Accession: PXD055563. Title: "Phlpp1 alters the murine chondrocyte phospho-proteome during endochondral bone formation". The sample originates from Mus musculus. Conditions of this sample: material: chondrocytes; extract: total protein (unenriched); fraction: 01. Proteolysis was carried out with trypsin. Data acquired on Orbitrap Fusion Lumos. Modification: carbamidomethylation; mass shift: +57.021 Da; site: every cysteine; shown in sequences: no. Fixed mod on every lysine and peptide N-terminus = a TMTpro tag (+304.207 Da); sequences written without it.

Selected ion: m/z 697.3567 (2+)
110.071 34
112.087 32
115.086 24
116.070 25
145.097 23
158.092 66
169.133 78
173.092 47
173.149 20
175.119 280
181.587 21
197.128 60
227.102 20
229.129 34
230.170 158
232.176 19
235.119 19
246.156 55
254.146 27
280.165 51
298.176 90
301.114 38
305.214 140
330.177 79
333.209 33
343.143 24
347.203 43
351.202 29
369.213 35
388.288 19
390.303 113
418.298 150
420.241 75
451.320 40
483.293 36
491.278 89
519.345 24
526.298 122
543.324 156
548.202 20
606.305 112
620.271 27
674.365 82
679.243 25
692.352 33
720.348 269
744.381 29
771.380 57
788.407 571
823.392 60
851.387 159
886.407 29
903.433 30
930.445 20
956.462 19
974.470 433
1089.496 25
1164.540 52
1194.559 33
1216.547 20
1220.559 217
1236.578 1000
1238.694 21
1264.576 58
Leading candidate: DAN[Deamidated]NMPVTAR
Assignment confidence: secure, 99%
Other candidates: none
Mods: deamidation on N3
Chemical formula: C51[13C]7H97N15[15N]2O20S
Monoisotopic mass: 1392.6992 Da
Bonds covered: 8 of 9
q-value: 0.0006
From protein: Peroxiredoxin-6 (Prdx6, Q6A0D0)
Protein positions: 126-135
Measured neutral mass: 1392.699 Da
Order not shown by the fragments: P6-V7
Assigned peaks: 112.087 [R-NH3 immonium] | 145.097 [int. TA-CO] | 158.092 [y1-NH3] | 169.133 [int. PV-CO] | 173.092 [int. TA] | 175.119 [y1] | 197.128 [int. PV] | 229.129 [y2-NH3] | 246.156 [y2] | 280.165 [int. PVT-H2O] | 298.176 [int. PVT] | 301.114 [int. AN[Deamidated]N] | 305.214 [cleaved tag] | 330.177 [y3-NH3] | 343.143 [int. NMP] | 347.203 [y3] | 369.213 [int. PVTA] | 420.241 [b1] | 491.278 [b2] | 526.298 [y5-NH3] | 543.324 [y5] | 606.305 [b3] | 674.365 [y6] | 692.352 [a4] | 720.348 [b4] | 771.380 [y7-NH3] | 788.407 [y7] | 823.392 [a5] | 851.387 [b5] | 886.407 [y8-NH3] | 903.433 [y8] | 956.462 [y9-H2O] | 974.470 [y9]